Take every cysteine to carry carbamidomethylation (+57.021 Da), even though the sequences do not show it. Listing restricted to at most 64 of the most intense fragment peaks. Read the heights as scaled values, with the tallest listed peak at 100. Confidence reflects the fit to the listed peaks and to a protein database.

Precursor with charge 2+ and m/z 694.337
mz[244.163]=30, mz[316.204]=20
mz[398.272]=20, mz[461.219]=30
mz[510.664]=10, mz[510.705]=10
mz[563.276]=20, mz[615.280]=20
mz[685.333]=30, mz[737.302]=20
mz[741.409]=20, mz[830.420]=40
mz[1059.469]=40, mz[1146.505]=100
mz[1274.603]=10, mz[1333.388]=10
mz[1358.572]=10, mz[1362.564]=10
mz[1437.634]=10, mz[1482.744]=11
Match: LQSDNQLQGCPK [very high]
Molecular formula: C56H94N18O21S
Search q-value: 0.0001
Observed mass: 1386.659 Da
Annotated peaks: 244.163 = y2, 461.219 = y4, 685.333 = p-H2O^2, 830.420 = y7, 1059.469 = y9, 1146.505 = y10, 1274.603 = y11

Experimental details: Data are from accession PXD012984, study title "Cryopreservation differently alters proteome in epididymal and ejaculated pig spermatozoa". Species sampled: Sus scrofa domesticus. Recorded for this sample: material: spermatozoa. The digest was prepared with trypsin. Data were collected on TripleTOF 5600.